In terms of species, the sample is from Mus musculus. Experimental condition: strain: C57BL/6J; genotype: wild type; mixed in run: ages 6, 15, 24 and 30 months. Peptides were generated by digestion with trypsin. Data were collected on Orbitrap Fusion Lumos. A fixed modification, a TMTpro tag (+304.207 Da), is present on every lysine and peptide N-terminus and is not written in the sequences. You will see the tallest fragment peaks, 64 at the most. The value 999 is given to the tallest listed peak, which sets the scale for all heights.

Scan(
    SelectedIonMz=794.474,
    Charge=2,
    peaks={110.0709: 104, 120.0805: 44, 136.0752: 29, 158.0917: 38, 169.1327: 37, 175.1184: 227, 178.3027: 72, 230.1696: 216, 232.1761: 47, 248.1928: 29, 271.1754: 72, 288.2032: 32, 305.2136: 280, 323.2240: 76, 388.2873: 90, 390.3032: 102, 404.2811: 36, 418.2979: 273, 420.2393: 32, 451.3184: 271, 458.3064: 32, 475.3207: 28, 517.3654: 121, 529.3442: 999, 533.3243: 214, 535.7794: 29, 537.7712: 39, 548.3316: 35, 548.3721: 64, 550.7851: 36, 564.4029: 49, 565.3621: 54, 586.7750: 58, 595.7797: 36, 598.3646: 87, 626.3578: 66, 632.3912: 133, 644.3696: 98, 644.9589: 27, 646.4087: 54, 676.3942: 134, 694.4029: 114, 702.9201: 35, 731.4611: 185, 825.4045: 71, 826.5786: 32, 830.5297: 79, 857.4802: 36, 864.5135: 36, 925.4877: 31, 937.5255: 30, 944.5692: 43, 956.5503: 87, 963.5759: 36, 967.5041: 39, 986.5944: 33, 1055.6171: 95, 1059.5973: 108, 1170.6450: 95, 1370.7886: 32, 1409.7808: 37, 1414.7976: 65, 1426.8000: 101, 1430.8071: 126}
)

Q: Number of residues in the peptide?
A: Its length is 12 residues.

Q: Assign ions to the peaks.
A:
| m/z | ion |
|---|---|
| 175.1184 | y1+ +R |
| 288.2032 | y2+ +L |
| 458.3064 | y4+ +GI |
| 529.3442 | y5+ +A |
| 644.3696 | y6+ +N(+0.98) |
| 857.4802 | y8+ +VN |
| 956.5503 | y9+ +V |
| 1055.6171 | y10+ +V |
| 1170.6450 | y11+ +D |
| 418.2979 | b1+ +I |
| 533.3243 | b2+ +D |
| 632.3912 | b3+ +V |
| 731.4611 | b4+ +V |
| 830.5297 | b5+ +V |
| 944.5692 | b6+ +N |
| 1059.5973 | b7+ +N(+0.98) |
| 158.0917 | y1-NH3+ |
| 271.1754 | y2-NH3+ |
| 390.3032 | a1+ |
| 305.2136 | cleaved tag |

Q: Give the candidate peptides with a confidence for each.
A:
- IDVVVNN(+0.98)AGILR, confident

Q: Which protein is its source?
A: Peroxisomal multifunctional enzyme type 2 (Hsd17b4, P51660), residues 93 to 104.

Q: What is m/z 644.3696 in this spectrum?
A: m/z 644.3696 is assigned as y6+, that is, the last 6 residues (NAGILR), charge 1+.

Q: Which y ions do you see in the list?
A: y1, y2, y4, y5, y6, y8, y9, y10 and y11.

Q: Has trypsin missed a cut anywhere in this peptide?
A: There are none.